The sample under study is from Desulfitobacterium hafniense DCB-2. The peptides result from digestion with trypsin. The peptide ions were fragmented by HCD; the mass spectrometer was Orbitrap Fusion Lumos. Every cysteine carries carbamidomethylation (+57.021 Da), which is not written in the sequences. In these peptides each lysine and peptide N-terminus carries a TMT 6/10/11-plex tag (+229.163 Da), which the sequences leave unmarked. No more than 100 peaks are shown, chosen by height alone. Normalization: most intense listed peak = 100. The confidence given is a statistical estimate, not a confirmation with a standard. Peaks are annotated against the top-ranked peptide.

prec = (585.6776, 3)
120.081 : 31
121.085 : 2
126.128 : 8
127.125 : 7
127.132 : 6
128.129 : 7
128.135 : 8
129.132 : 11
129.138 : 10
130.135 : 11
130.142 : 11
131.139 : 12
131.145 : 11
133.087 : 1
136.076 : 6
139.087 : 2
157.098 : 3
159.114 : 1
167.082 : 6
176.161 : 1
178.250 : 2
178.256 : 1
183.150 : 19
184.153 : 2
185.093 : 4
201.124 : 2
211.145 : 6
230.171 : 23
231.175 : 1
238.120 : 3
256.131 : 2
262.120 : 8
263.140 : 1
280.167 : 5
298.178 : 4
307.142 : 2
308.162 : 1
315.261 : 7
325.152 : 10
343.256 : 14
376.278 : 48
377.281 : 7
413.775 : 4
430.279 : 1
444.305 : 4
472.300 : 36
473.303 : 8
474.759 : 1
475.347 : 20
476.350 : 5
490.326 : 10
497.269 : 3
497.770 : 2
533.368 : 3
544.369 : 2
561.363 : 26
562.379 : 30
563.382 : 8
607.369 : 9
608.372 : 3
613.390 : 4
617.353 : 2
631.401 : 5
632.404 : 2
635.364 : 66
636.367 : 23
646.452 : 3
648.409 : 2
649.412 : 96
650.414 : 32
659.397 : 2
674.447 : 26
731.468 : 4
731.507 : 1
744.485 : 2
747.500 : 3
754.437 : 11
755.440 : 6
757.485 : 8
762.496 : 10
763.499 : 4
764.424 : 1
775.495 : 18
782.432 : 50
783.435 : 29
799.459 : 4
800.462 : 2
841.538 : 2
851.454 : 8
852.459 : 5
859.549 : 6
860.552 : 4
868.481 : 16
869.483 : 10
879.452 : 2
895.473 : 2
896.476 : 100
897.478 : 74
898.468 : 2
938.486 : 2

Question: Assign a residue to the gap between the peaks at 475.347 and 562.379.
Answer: Subtraction gives 87.032, which matches the residue mass of serine (S) (87.032).

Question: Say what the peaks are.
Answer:
120.081 Imm-F
121.085 Imm-F isotope
126.128 reporter
127.125 reporter
127.132 reporter
128.129 reporter
128.135 reporter
129.132 reporter
129.138 reporter
130.135 reporter
130.142 reporter
131.139 reporter
131.145 reporter
136.076 Imm-Y
183.150 int(PL-CO)
184.153 int(PL-CO) isotope
201.124 int(LS)
211.145 int(PL)
230.171 cleaved tag
231.175 cleaved tag isotope
262.120 int(FN)
280.167 int(PLS-H2O)
298.178 int(PLS)
315.261 a1
343.256 b1
376.278 y1
377.281 y1 isotope
430.279 y6 2+
444.305 a2
472.300 b2
473.303 b2 isotope
475.347 y2
476.350 y2 isotope
544.369 y3-H2O
562.379 y3
563.382 y3 isotope
607.369 a3
608.372 a3 isotope
617.353 b3-H2O
631.401 y4-H2O
632.404 y4-H2O isotope
635.364 b3
636.367 b3 isotope
649.412 y4
650.414 y4 isotope
744.485 y5-H2O
754.437 a4
755.440 a4 isotope
762.496 y5
763.499 y5 isotope
764.424 b4-H2O
782.432 b4
783.435 b4 isotope
841.538 y6-H2O
859.549 y6
860.552 y6 isotope
868.481 a5
869.483 a5 isotope
879.452 b5-NH3
896.476 b5
897.478 b5 isotope

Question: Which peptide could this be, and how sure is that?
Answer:
#1 LEYFNPLSSVK [very high, 99%]